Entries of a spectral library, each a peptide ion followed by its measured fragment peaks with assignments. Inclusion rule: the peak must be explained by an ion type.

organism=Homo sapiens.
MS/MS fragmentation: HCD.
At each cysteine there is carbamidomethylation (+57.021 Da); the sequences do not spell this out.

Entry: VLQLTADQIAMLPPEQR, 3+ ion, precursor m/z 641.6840
#1 175.119;4 [y1]
#2 185.165;6 [a2]
#3 203.085;2 [int. AM]
#4 213.160;5 [b2]
#5 242.151;3 [int. LQ]
#6 244.094;2 [int. DQ]
#7 265.140;2 [y4²⁺]
#8 303.178;8 [y2]
#9 313.666;20 [y5²⁺]
#10 315.128;2 [int. ADQ]
#11 324.154;1 [int. PPE]
#12 341.218;7 [b3]
#13 370.207;1 [y6²⁺]
#14 416.177;1 [int. TADQ]
#15 428.215;1 [int. ADQI]
#16 432.221;2 [y3]
#17 452.214;1 [int. PPEQ]
#18 454.304;3 [b4]
#19 512.242;2 [y4-NH3]
#20 529.272;15 [y4]
#21 537.341;1 [b5-H2O]
#22 555.351;3 [b5]
#23 608.377;1 [b6-H2O]
#24 609.298;5 [y5-NH3]
#25 626.326;100 [y5]
#26 723.400;1 [b7-H2O]
#27 739.409;13 [y6]
#28 851.462;4 [b8-H2O]
#29 869.472;14 [b8]
#30 870.456;21 [y7]
#31 941.489;13 [y8]
#32 964.547;2 [b9-H2O]
#33 965.538;1 [b9-NH3]
#34 982.558;5 [b9]
#35 1035.578;2 [b10-H2O]
#36 1053.595;7 [b10]
#37 1184.635;2 [b11]
Estimated confidence: 0.99

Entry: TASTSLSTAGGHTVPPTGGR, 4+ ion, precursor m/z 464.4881
#1 110.072;16 [imm. H]
#2 145.097;59 [a2]
#3 173.092;38 [b2]
#4 242.115;5 [b3-H2O]
#5 244.134;4 [y5²⁺]
#6 252.109;4 [int. GGH]
#7 283.656;17 [y6-H2O²⁺]
#8 289.164;10 [y3]
#9 292.661;44 [y6²⁺]
#10 390.210;15 [y4]
#11 430.196;11 [b5-H2O]
#12 469.252;5 [y5-H2O]
#13 487.263;40 [y5]
#14 509.261;6 [y11-H2O²⁺]
#15 544.785;6 [y12-H2O²⁺]
#16 553.790;16 [y12²⁺]
#17 566.307;42 [y6-H2O]
#18 584.316;100 [y6]
#19 595.307;5 [y13-H2O²⁺]
#20 604.317;11 [y13²⁺]
#21 630.317;13 [b7-H2O]
#22 638.824;10 [y14-H2O²⁺]
#23 639.325;11 [y14-H2O²⁺ 13C]
#24 647.827;14 [y14²⁺]
#25 683.384;12 [y7]
#26 739.378;4 [y16-NH3²⁺]
#27 784.436;13 [y8]
#28 859.409;5 [b10-H2O]
Estimated confidence: 0.99